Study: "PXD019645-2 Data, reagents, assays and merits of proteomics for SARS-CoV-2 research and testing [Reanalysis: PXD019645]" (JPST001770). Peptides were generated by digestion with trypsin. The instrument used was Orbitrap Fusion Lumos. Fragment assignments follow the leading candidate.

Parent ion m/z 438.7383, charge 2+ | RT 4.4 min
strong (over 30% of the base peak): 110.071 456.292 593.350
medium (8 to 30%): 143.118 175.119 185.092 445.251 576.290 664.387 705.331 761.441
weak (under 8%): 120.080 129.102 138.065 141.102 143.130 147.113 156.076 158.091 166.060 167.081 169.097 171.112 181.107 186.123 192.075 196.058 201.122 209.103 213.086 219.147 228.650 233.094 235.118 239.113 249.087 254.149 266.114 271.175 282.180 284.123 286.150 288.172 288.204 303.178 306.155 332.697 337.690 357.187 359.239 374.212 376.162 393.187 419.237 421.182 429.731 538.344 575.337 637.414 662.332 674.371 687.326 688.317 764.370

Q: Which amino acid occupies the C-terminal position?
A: Arginine, written R.

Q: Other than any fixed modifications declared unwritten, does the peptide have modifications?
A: No modification to report.

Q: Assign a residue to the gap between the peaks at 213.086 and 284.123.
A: The peaks are 71.037 apart, matching alanine (A) with residue mass 71.037.

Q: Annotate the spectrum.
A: 175.119 y1+, 288.204 y2+, 359.239 y3+, 456.292 y4+, 228.650 y4++, 593.350 y5+, 664.387 y6+, 332.697 y6++, 761.441 y7+, 213.086 b2+, 284.123 b3+, 421.182 b4+, 158.091 y1-NH3+, 271.175 y2-NH3+, 266.114 b3-H2O+, 185.092 a2+, 393.187 a4+, 429.731 p-H2O++, 141.102 PA-CO internal, 169.097 PA internal, 181.107 AH-CO internal, 209.103 AH internal, 235.118 HP internal, 282.180 PAL internal, 306.155 PAH internal, 419.237 HPAL internal, 110.071 imm(H)

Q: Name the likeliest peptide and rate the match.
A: DPAHPALR (99%)

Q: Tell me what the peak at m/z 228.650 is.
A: m/z: 228.650 | Ion: y4++ | Description: the last 4 residues (PALR), charge 2+

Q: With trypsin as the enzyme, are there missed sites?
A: No missed sites.